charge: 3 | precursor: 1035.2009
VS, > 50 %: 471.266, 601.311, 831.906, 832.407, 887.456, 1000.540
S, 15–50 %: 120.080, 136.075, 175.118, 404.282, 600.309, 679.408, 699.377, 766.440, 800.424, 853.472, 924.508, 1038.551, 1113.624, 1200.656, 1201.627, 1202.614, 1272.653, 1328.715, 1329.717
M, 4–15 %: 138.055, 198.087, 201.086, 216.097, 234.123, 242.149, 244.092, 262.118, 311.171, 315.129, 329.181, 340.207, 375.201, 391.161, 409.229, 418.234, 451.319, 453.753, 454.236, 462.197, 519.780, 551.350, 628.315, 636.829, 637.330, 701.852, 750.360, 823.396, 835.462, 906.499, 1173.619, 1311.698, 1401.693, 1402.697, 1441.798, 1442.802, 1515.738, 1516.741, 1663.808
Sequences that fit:
1. [TMTpro]-VFQSSANYAENFIQSIISTVEPAQR (99%)
Chemical formula: C132[13C]7H216N34[15N]2O44
Mass error: -4.4 ppm
Share of listed intensity explained: 70%
Protein match: Phosphoglucomutase-1 (PGM1, P36871)
Position in protein: 28-52
Species: Homo sapiens
Neutral mass: 3102.581 Da
Annotated peaks:
471.266 → y4
1000.540 → y9
887.456 → y8
1038.551 → b7
136.075 → immonium Y
679.408 → b3
600.309 → y5
1200.656 → y11
404.282 → b1
1329.717 → y12 isotope
924.508 → b6
1328.715 → y12
800.424 → y7
120.080 → immonium F
766.440 → b4
1272.653 → b9
175.118 → y1
699.377 → y6
1113.624 → y10
853.472 → b5
1402.697 → b10 isotope
1442.802 → y13 isotope
1401.693 → b10
551.350 → b2
454.236 → y4-NH3
311.171 → internal-IQS-H2O
1441.798 → y13
1311.698 → y12-NH3
1516.741 → b11 isotope
262.118 → internal-NF
906.499 → b6-H2O
1515.738 → b11
198.087 → internal-QS-H2O
391.161 → internal-ENF
234.123 → internal-NF-CO
315.129 → internal-AEN
216.097 → internal-QS
329.181 → internal-IQS
375.201 → internal-NFI
462.197 → internal-AENF
835.462 → b5-H2O
244.092 → internal-EN
201.086 → internal-AE
242.149 → internal-IQ

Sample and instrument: The sample under study is from Homo sapiens. The enzyme used for digestion was trypsin. Setup: Orbitrap Exploris 480, HCD.